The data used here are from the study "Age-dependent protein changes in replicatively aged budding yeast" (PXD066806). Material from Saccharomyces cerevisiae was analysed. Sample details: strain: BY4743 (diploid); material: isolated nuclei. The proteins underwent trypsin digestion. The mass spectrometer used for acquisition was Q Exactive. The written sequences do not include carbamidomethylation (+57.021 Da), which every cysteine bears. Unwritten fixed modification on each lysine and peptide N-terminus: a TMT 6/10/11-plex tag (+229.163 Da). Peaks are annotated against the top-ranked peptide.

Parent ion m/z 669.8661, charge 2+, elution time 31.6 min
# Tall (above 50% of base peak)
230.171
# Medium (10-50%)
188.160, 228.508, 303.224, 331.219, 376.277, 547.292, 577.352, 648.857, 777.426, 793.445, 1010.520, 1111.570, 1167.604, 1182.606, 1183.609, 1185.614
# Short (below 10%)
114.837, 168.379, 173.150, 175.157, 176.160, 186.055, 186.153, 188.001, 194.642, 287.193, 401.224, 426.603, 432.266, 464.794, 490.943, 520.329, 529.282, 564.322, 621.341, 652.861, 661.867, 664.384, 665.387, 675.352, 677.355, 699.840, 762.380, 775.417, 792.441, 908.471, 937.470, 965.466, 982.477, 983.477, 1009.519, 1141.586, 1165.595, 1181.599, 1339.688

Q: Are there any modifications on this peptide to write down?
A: No, there is none to report.

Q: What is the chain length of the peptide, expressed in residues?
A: 9 amino acid residues.

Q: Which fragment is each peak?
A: 230.171: tag ion; 303.224: a_1; 331.219: b_1; 376.277: y_1; 432.266: b_2; 520.329: y_3; 529.282: b_3-H2O; 547.292: b_3; 577.352: y_4; 664.384: y_5; 675.352: b_4; 762.380: b_5; 775.417: y_6-NH3; 792.441: y_6

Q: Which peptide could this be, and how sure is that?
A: TTDQSGGSK, 99%

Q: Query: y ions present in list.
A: y1, y3, y4, y5 and y6.

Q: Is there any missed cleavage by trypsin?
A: No.

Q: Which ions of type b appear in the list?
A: b1, b2, b3, b4 and b5.

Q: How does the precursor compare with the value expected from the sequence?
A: Error -1.2 ppm vs. calculated m/z 669.8669.